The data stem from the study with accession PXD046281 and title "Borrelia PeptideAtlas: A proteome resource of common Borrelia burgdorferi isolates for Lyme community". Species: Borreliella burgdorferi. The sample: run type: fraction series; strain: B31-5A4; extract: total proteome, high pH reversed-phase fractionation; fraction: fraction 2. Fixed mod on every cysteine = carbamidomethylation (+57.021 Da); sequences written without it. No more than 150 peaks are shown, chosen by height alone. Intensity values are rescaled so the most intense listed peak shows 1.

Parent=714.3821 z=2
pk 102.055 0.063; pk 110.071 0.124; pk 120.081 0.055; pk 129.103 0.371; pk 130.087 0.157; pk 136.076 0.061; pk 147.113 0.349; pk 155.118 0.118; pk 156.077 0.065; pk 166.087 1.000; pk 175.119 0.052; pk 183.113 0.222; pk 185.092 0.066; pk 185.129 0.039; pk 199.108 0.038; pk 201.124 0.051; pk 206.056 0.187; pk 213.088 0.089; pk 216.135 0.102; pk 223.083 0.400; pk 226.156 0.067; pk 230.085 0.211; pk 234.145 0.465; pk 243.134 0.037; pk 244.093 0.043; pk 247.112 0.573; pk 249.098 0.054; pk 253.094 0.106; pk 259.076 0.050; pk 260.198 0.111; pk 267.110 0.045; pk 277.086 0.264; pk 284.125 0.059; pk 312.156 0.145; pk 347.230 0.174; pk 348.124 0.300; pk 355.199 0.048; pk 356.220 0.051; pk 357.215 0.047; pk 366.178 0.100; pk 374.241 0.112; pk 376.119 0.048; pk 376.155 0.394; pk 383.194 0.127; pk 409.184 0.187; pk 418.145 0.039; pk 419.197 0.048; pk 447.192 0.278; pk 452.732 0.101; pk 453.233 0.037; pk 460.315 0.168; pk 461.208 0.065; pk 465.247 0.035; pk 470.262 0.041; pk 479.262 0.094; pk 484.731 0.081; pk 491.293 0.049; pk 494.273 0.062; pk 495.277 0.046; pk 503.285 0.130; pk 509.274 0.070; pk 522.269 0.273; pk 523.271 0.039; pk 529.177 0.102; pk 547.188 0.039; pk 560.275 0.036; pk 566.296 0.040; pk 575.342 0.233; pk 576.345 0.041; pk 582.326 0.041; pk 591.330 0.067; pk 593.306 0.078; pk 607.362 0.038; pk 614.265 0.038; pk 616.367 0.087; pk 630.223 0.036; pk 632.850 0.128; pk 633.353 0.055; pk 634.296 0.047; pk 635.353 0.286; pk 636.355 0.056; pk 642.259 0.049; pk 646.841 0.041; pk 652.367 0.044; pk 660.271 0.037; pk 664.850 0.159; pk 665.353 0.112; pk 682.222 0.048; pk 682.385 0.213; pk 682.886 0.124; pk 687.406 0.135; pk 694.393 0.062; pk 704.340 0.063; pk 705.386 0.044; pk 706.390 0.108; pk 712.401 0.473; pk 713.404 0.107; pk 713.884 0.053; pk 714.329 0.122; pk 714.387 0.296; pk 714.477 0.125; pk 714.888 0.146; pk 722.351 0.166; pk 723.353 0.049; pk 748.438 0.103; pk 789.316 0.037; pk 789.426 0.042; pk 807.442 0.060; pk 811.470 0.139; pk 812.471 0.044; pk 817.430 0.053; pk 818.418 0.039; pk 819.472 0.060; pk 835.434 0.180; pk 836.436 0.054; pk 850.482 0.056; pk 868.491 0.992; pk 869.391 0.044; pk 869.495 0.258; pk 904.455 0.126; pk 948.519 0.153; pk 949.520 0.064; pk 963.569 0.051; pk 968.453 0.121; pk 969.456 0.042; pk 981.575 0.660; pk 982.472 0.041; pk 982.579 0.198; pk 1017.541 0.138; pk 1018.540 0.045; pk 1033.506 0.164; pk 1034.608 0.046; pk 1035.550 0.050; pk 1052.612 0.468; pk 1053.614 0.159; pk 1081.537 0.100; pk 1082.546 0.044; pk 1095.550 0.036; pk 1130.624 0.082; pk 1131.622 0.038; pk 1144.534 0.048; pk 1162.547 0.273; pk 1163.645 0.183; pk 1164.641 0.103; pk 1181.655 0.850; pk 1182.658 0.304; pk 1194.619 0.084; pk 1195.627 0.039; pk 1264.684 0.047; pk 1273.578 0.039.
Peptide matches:
- VM(+15.99)EALGVHDILSK: confident, 99%
Modified residues: oxidation on M2 | Formula: C62H106N16O20S | Theoretical neutral mass: 1426.7490 Da | Error: +0.5 ppm | Explained intensity: 64% | Cleavages seen: 12 of 12 | Observed mass: 1426.750 Da | Residues the ladder does not order: none
Fragment annotation:
m/z 102.055: imm. E
m/z 110.071: imm. H
m/z 129.103: y1-H2O
m/z 130.087: y1-NH3
m/z 147.113: y1
m/z 183.113: b2-CH4SO
m/z 185.129: internal AL
m/z 201.124: internal LS
m/z 216.135: y2-H2O
m/z 234.145: y2
m/z 247.112: b2
m/z 253.094: internal HD
m/z 259.076: internal M(+15.99)E-H2O
m/z 277.086: internal M(+15.99)E
m/z 312.156: b3-CH4SO
m/z 347.230: y3
m/z 348.124: internal M(+15.99)EA
m/z 366.178: internal HDI
m/z 376.155: b3
m/z 383.194: b4-CH4SO
m/z 409.184: internal GVHD
m/z 419.197: a4
m/z 447.192: b4
m/z 460.315: y4
m/z 461.208: internal M(+15.99)EAL
m/z 465.247: internal VHDI
m/z 479.262: internal HDIL
m/z 484.731: b9²⁺
m/z 491.293: y9²⁺
m/z 560.275: b5
m/z 575.342: y5
m/z 576.345: y5+i
m/z 582.326: y11-H2O²⁺
m/z 591.330: y11²⁺
m/z 632.850: y12-CH4SO²⁺
m/z 633.353: y12-CH4SO²⁺+i
m/z 652.367: b7-CH4SO
m/z 664.850: y12²⁺
m/z 665.353: y12²⁺+i
m/z 682.385: precursor-CH4SO²⁺
m/z 682.886: precursor-CH4SO²⁺+i
m/z 694.393: y6-H2O
m/z 705.386: precursor-H2O²⁺
m/z 712.401: y6
m/z 713.404: y6+i
m/z 714.387: precursor²⁺
m/z 714.888: precursor²⁺+i
m/z 789.426: b8-CH4SO
m/z 811.470: y7
m/z 812.471: y7+i
m/z 850.482: y8-H2O
m/z 868.491: y8
m/z 869.495: y8+i
m/z 904.455: b9-CH4SO
m/z 963.569: y9-H2O
m/z 968.453: b9
m/z 969.456: b9+i
m/z 981.575: y9
m/z 982.579: y9+i
m/z 1017.541: b10-CH4SO
m/z 1018.540: b10-CH4SO+i
m/z 1034.608: y10-H2O
m/z 1052.612: y10
m/z 1053.614: y10+i
m/z 1081.537: b10
m/z 1082.546: b10+i
m/z 1130.624: b11-CH4SO
m/z 1131.622: b11-CH4SO+i
m/z 1163.645: y11-H2O
m/z 1164.641: y11-H2O+i
m/z 1181.655: y11
m/z 1182.658: y11+i
m/z 1194.619: b11
m/z 1195.627: b11+i
m/z 1264.684: y12-CH4SO